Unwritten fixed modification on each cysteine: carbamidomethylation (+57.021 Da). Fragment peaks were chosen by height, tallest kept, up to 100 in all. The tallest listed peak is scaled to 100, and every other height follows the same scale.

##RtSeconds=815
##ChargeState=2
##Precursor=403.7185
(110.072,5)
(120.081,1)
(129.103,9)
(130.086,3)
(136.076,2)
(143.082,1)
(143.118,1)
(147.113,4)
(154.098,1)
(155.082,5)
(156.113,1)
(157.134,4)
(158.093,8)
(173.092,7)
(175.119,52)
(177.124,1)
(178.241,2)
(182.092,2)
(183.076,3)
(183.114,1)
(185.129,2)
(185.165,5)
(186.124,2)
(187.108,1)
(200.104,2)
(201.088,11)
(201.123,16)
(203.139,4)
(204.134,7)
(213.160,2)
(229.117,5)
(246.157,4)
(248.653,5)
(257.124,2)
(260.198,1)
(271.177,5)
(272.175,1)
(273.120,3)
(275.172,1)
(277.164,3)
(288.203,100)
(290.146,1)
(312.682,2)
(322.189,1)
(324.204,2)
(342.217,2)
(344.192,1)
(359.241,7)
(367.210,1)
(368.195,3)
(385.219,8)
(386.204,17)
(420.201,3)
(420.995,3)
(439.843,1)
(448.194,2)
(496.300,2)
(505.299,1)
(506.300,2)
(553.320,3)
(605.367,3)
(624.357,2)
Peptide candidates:
- (-17.03)-QAAGHLAR: confident
Molecular formula: C34H55N13O10; Calculated monoisotopic mass: 805.4195 Da; Explained intensity: 31%; Bonds covered: 6 of 7; Measured neutral mass: 805.422 Da; Stretches of unproven order: Q1-A2
Assignments: {"imm. H": 110.07, "a2": 155.08, "y1-NH3": 158.09, "y1": 175.12, "b2": 183.08, "internal-AAG": 200.10, "y2": 246.16, "y4(2+)": 248.65, "y5(2+)": 277.16, "y6(2+)": 312.68, "internal-HLA": 322.19, "y3-NH3": 342.22, "y3": 359.24, "a5": 420.20, "b5": 448.19, "y4": 496.30, "y5": 553.32, "y6": 624.36}

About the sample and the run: The sample was obtained from Moorella thermoacetica ATCC 39073. Sample conditions: strain: ATCC 39073. Proteins were cut into peptides with trypsin. Precursors were fragmented using HCD; instrument: Orbitrap Fusion Lumos.